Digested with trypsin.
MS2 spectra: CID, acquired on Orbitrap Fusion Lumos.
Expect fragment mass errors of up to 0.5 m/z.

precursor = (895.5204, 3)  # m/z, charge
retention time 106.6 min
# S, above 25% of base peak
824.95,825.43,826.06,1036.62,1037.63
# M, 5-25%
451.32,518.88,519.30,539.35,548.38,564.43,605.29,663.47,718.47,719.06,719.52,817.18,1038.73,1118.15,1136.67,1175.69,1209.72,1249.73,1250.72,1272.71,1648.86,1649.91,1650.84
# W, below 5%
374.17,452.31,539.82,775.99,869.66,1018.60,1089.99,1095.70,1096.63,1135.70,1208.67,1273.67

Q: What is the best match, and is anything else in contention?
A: [TMTpro]-AYQIDTVINLNVPFEVIK[TMTpro]
Certainty: 99%

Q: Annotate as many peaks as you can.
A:
  825.43 b12 2+
  1036.62 y6
  451.32 y1
  718.47 b10 2+
  564.43 y2
  518.88 y6 2+
  1648.86 b12
  548.38 b7 2+
  539.35 b2
  663.47 y3
  1249.73 y8
  1095.70 b7
  1208.67 b8
  1018.60 y6-H2O
  1096.63 b7 M+1
  1135.70 y7
  452.31 y1 M+1

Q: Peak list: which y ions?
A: y1, y2, y3, y6, y7 and y8.

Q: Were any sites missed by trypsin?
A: No site was missed.

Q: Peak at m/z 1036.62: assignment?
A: The annotation at m/z 1036.62 is y6, which stands for the last 6 residues (PFEVIK), charge 1+.

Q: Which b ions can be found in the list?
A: b2, b7, b8, b10 and b12.